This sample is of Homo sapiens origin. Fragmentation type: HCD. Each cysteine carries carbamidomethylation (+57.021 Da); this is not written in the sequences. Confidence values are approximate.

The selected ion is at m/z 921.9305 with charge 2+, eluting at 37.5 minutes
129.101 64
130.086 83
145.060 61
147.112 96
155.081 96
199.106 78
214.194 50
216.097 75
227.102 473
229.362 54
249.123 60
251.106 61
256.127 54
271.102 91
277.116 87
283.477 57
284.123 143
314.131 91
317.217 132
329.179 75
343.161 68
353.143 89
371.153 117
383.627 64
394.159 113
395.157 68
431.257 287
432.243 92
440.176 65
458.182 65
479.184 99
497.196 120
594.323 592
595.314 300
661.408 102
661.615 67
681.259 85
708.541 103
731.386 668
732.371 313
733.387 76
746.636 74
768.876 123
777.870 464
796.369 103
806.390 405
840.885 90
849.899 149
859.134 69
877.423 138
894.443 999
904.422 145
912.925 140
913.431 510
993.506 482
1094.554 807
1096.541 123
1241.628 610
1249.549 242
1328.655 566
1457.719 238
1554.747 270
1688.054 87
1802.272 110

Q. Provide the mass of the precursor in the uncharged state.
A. 1841.846 Da; that is (m/z − 1.00728) times 2.

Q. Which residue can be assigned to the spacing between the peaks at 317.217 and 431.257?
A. That is a gap of 114.040, so it matches asparagine (N) (residue mass 114.043).

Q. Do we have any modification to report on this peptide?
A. The answer is no.

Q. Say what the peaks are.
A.
y1 +K 147.112
y3 +GL 317.217
y4 +N 431.257
y5 +Y 594.323
y6 +H 731.386
y7 +Y 894.443
y8 +V 993.506
y9 +T 1094.554
y10 +F 1241.628
y11 +S 1328.655
y12 +E 1457.719
y13 +P 1554.747
y13 2+ 777.870
y14 2+ +G 806.390
y15 2+ +S 849.899
b2 +GS 145.060
b12 1249.549
y1-H2O 129.101
y1-NH3 130.086
y7-NH3 877.423
y13-H2O 2+ 768.876
b4-H2O 271.102
b6-H2O 497.196
precursor-H2O 2+ 912.925
precursor-NH3 2+ 913.431
internal GP 155.081
internal PE-CO 199.106
internal PE 227.102
internal FT 249.123
internal GPE 284.123
internal PES 314.131
internal SGPE 371.153

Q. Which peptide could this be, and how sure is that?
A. GSSGPESFTVYHYNGLK
ID confidence: 99%
Other contenders: none close

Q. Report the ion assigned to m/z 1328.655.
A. m/z 1328.655 = y11; the last 11 residues (SFTVYHYNGLK), charge 1+.

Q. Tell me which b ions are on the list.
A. b2 and b12.

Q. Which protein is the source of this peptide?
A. Ubiquitin carboxyl-terminal hydrolase MINDY-3 (MINDY3, Q9H8M7), residues 373 to 389.

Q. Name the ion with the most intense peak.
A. The annotation at m/z 894.443 is y7, which stands for the last 7 residues (YHYNGLK), charge 1+.